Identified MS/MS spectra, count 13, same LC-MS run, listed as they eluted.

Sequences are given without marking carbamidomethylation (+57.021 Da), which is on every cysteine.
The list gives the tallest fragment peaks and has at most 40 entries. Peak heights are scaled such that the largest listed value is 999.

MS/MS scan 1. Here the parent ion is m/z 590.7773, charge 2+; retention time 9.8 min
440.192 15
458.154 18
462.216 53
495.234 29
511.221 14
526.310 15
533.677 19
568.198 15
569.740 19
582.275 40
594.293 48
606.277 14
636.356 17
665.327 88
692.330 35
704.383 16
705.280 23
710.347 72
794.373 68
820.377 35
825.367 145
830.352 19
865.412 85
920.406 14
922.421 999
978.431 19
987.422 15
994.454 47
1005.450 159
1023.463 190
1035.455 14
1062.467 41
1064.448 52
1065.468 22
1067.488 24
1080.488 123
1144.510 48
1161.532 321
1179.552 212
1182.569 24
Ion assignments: parent-17(2+) (582.275), y4 (594.293), y5 (665.327), y6 (794.373), y7 (865.412), y8 (994.454), y9-17 (1064.448)
Best match: VSEAEAYQQR
Est. probability: 0.90
Cleavages seen: 5 of 9; Protein: Uncharacterized protein (PDIGIT_LOCUS14341, A0A9W4XRP9)

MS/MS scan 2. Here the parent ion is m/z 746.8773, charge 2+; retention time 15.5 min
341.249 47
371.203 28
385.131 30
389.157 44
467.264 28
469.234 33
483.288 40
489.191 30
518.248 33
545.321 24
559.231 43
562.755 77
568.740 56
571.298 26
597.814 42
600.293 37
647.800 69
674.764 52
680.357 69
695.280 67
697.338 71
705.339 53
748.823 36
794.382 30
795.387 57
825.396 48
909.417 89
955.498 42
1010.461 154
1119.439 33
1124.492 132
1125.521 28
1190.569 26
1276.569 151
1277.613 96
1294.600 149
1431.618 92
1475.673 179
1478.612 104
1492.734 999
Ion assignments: b5 (483.288), y5-17 (518.248), y11(2+) (562.755), y13(2+) (647.800), y14(2+) (697.338), y7-18 (705.339), y8 (794.382), y9 (909.417), y10 (1010.461), y11 (1124.492), y13-18 (1276.569), y13 (1294.600), parent (1492.734)
Best match: VVGINTDASTETSAK
Est. probability: 0.90
Cleavages seen: 6 of 14; Protein: DNA-directed RNA polymerase III RPC4 (PDIGIT_LOCUS14428, A0A9W4UTK6)

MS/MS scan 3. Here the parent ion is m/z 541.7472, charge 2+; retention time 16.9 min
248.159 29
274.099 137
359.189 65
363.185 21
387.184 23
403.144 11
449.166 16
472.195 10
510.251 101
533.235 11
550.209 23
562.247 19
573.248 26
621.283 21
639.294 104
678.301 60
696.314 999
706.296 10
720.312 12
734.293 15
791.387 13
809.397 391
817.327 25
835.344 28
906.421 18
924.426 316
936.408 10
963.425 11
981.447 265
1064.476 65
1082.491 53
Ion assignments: y2 (248.159), b3 (274.099), a4 (359.189), y3 (363.185), b4 (387.184), internal GEFD (449.166), y4 (510.251), parent-17(2+) (533.235), b6 (573.248), y5-18 (621.283), y5 (639.294), y6-18 (678.301), y6 (696.314), b7 (720.312), y7-18 (791.387), y7 (809.397), b8-18 (817.327), b8 (835.344), y8-18 (906.421), y8 (924.426), y9-18 (963.425), y9 (981.447), parent (1082.491)
Best match: TGDIGEFDTK
Est. probability: 0.99
Cleavages seen: 8 of 9; Protein: AMP-dependent synthetase/ligase domain-containing protein (PDIGIT_LOCUS10253, A0A9W4XQP1)

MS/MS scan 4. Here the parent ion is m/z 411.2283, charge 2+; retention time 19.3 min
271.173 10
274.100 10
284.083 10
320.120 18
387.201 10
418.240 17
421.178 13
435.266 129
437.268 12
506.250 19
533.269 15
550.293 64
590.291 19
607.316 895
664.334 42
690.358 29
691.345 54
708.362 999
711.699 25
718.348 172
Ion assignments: y2-17 (271.173), y3-17 (418.240), y3 (435.266), y4-17 (533.269), y4 (550.293), y5-17 (590.291), y5 (607.316), y6-18 (690.358), y6-17 (691.345), y6 (708.362)
Best match: LTGDFIR
Est. probability: 0.99
Cleavages seen: 4 of 6; Protein: Fatty acid synthase subunit beta (PDIGIT_LOCUS13349, A0A9W4UNV6)

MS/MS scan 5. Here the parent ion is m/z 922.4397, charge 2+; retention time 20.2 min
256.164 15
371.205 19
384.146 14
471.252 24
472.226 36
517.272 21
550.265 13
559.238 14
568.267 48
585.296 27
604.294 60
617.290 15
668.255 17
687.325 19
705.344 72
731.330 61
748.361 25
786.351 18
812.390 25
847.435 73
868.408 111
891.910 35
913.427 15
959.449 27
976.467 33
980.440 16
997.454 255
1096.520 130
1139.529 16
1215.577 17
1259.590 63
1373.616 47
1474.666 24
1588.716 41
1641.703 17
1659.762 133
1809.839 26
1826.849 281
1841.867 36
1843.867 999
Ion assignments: b3 (256.164), b5 (471.252), y5 (517.272), b6-17 (568.267), b6 (585.296), y6 (604.294), y12(2+) (687.325), y7 (705.344), b7-17 (731.330), b7 (748.361), y14-17(2+) (786.351), b8 (847.435), y8 (868.408), parent-18(2+) (913.427), b9-17 (959.449), b9 (976.467), y9-17 (980.440), y9 (997.454), y10 (1096.520), b10 (1139.529), y11 (1259.590), y12 (1373.616), y13 (1474.666), y14 (1588.716), y15 (1659.762), parent (1843.867)
Best match: ALANTNYVEYTSANGQK
Est. probability: 0.99
Cleavages seen: 11 of 16; Protein: Uncharacterized protein (PDIGIT_LOCUS634, A0A9W4U3C6)

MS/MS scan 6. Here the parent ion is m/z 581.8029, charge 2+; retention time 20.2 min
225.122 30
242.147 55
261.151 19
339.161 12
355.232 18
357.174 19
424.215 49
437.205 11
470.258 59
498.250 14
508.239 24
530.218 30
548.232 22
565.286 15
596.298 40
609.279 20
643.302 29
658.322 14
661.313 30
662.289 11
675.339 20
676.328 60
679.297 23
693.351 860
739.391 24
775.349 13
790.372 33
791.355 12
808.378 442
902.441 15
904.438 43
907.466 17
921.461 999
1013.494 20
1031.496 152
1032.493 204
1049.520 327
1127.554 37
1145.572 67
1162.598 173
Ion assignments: b2-17 (225.122), b2 (242.147), y2 (261.151), b3 (355.232), internal QLD (357.174), y3 (424.215), b4 (470.258), y4-17 (508.239), y5 (596.298), y6-18 (675.339), y6-17 (676.328), y6 (693.351), b7 (739.391), y7-18 (790.372), y7-17 (791.355), y7 (808.378), y8-17 (904.438), y8 (921.461), y9-18 (1031.496), y9-17 (1032.493), y9 (1049.520), parent (1162.598)
Best match: IQLDPATYNK
Est. probability: 0.99
Cleavages seen: 7 of 9; Protein: Mitochondrial phosphate carrier protein (PDIGIT_LOCUS9679, A0A9W4XT27)

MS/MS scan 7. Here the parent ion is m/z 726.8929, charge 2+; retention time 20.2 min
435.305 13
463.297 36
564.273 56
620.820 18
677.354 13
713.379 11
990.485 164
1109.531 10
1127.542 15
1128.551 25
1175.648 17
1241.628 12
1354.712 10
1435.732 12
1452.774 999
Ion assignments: a4 (435.305), b4 (463.297), y10(2+) (564.273), y11(2+) (620.820), y12(2+) (677.354), y9 (990.485), y10-18 (1109.531), y10 (1127.542), b11 (1175.648), parent (1452.774)
Best match: VLIHPLNTESAMK
Est. probability: 0.90
Cleavages seen: 5 of 12; Protein: Large ribosomal subunit protein uL23 N-terminal domain-containing protein (PDIGIT_LOCUS6358, A0A9W4XLW1)

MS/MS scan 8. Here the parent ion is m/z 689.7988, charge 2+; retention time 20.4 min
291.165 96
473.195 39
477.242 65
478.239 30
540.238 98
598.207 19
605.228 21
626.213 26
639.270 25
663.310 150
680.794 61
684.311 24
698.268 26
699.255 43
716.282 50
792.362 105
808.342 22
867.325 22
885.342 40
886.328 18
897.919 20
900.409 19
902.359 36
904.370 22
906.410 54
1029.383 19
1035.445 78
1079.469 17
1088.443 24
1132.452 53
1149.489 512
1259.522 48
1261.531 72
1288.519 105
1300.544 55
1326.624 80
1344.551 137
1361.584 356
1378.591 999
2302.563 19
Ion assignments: y3 (291.165), b4 (473.195), y4 (477.242), y10(2+) (639.270), parent-18(2+) (680.794), b6-18 (698.268), b6-17 (699.255), b6 (716.282), y6 (792.362), b7-17 (885.342), b7 (902.359), y7 (906.410), y8 (1035.445), b8 (1088.443), y9-17 (1132.452), y9 (1149.489), y10-18 (1259.522), parent (1378.591)
Best match: TQNENEWWSGK
Est. probability: 0.99
Cleavages seen: 8 of 10; Protein: Uncharacterized protein (PDIGIT_LOCUS5287, A0A9W4U9R9)

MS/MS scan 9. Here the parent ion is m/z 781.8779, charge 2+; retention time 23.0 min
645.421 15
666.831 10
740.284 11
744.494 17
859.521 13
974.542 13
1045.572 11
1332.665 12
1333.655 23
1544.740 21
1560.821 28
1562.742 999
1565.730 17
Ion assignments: y6 (645.421), y13(2+) (666.831), y7 (744.494), y8 (859.521), y9 (974.542), y10 (1045.572), y13 (1332.665), parent (1562.742)
Best match: TEGDDADDVLSGLKK
Est. probability: 0.90
Cleavages seen: 6 of 14; Protein: Translation initiation factor IF2/IF5 domain-containing protein (PDIGIT_LOCUS6869, A0A9W4UD54)

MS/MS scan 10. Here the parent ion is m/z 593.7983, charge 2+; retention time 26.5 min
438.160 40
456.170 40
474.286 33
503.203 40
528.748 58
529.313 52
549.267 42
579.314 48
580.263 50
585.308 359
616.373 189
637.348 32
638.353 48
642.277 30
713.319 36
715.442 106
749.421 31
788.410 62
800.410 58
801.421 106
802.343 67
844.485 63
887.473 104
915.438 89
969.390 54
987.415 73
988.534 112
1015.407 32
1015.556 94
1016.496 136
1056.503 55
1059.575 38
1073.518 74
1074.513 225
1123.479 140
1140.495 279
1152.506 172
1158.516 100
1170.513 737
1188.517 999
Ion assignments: y4 (474.286), y9-17(2+) (528.748), y5 (637.348), b6 (713.319), y6 (800.410), y7 (915.438), y8 (1016.496), y9-17 (1056.503), y9 (1073.518)
Best match: LGTDYYVLDK
Est. probability: 0.90
Cleavages seen: 6 of 9; Protein: Aspartate--tRNA ligase, cytoplasmic (PDIGIT_LOCUS4594, A0A9W4XK82)

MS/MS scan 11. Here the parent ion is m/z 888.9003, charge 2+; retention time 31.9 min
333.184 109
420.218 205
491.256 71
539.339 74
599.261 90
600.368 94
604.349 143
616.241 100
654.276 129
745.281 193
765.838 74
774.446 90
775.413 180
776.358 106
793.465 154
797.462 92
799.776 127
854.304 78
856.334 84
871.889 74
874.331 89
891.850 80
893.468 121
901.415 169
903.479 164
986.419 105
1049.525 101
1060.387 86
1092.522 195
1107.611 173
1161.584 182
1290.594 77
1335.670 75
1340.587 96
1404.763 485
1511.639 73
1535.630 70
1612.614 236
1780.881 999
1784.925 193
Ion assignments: y3 (333.184), y4 (420.218), y5 (491.256), y6 (604.349), b5 (616.241), b6 (745.281), y14-18(2+) (765.838), y8 (774.446), b7-18 (856.334), b7 (874.331), y9 (903.479), b9 (1060.387), y11 (1161.584), y12 (1290.594)
Best match: DLEEEEEEGLLASTGR
Est. probability: 0.99
Cleavages seen: 10 of 15; Protein: Probable lysosomal cobalamin transporter (PDIGIT_LOCUS2141, A0A9W4U677)

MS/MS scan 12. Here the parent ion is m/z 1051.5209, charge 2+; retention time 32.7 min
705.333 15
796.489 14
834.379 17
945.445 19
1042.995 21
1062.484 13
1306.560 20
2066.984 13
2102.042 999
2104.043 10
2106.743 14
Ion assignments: y6 (705.333), b8 (796.489), y7 (834.379), y17(2+) (945.445), parent-17(2+) (1042.995), y9 (1062.484), y11 (1306.560), parent (2102.042)
Best match: LVSLGLNVDEEVETEQEAK
Est. probability: 0.90
Cleavages seen: 5 of 18; Protein: Histidine kinase/HSP90-like ATPase domain-containing protein (PDIGIT_LOCUS8746, A0A9W4XS87)

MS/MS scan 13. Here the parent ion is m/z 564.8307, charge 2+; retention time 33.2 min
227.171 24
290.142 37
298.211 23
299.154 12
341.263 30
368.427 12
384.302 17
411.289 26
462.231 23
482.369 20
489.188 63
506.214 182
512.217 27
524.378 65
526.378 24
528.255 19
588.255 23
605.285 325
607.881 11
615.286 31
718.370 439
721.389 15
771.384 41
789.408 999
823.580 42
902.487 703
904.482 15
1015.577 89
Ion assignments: b2 (227.171), y2 (290.142), internal LLA (298.211), b4 (411.289), y4-17 (489.188), y4 (506.214), b5 (524.378), y5-17 (588.255), y5 (605.285), y6 (718.370), y7-18 (771.384), y7 (789.408), y8 (902.487), y9 (1015.577)
Best match: LLLALVSEDR
Est. probability: 0.99
Cleavages seen: 7 of 9; Protein: Mannosyl-oligosaccharide glucosidase (PDIGIT_LOCUS1447, A0A9W4XE08)

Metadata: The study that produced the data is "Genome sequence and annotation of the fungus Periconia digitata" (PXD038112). The sample was prepared from Periconia digitata. The proteins had been digested by trypsin. The instrument in this experiment was timsTOF Pro.